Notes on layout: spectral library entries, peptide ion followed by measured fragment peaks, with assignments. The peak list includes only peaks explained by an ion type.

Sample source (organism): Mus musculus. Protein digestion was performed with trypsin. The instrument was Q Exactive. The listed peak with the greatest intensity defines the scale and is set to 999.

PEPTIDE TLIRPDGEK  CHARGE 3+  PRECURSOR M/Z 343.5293
102.0550	110	imm E
129.1020	380	y1-H2O
130.0860	280	y1-NH3
147.1130	370	y1
187.1440	999	a2
215.1390	90	b2
270.1920	70	int(IR)
333.1770	170	y3
351.1820	80	y6 2+
407.7240	879	y7 2+
464.2670	260	y8 2+
482.2720	130	int(IRPD)
545.2570	80	y5
701.3550	40	y6
753.4220	40	b7
Match confidence: near certain, 99%